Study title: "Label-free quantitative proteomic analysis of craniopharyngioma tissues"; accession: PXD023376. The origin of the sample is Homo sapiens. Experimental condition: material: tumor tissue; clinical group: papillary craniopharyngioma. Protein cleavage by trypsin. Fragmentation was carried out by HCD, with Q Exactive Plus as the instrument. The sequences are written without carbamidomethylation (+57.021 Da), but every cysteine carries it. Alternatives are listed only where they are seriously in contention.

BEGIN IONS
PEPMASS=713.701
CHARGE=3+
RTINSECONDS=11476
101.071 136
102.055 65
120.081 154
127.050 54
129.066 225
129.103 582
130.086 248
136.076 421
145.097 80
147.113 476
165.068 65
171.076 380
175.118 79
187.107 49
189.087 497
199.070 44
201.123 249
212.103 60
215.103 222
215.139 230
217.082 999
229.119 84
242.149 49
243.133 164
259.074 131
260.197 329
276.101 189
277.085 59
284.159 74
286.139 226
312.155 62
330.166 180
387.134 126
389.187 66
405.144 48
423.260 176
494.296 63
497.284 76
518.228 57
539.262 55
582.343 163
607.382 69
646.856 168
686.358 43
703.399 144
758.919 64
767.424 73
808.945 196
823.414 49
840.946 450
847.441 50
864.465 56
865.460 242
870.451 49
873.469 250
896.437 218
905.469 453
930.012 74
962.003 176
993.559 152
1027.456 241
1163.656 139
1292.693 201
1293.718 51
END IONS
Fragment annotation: {"Q immonium": 101.071, "E immonium": 102.055, "y(1)-H2O": 129.103, "y(1)-NH3": 130.086, "Y immonium": 136.076, "y(1)": 147.113, "a(2)": 189.087, "b(2)-H2O": 199.070, "internal-DL-CO": 201.123, "internal-LE-CO": 215.139, "b(2)": 217.082, "internal-DL": 229.119, "internal-QI": 242.149, "internal-LE": 243.133, "internal-EM(ox)-H2O": 259.074, "y(2)": 260.197, "internal-M(ox)Q": 276.101, "internal-EM(ox)": 277.085, "b(3)-H2O": 312.155, "b(3)": 330.166, "internal-EM(ox)Q-H2O": 387.134, "internal-M(ox)QI": 389.187, "internal-EM(ox)Q": 405.144, "y(3)": 423.260, "y(4)": 494.296, "y(8)^2": 497.284, "internal-LEM(ox)Q": 518.228, "y(10)^2": 582.343, "y(5)": 607.382, "y(11)^2": 646.856, "y(12)^2": 703.399, "y(13)-NH3^2": 758.919, "y(13)^2": 767.424, "y(14)-CH4SO^2": 808.945, "y(14)^2": 840.946, "y(7)": 865.460, "y(15)-CH4SO^2": 873.469, "y(15)^2": 905.469, "y(16)-CH4SO^2": 930.012, "y(16)^2": 962.003, "y(8)": 993.559, "y(10)": 1163.656, "y(11)": 1292.693}
Peptide: TDLEM(ox)QIEGLKEELAYLK [0.99]
PTMs: oxidation on M5
Elemental formula: C94H155N21O33S
Calculated monoisotopic mass: 2138.0817 Da
Matched intensity: 78%
Bond coverage: 14 of 17
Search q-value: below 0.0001
Neutral mass: 2138.081 Da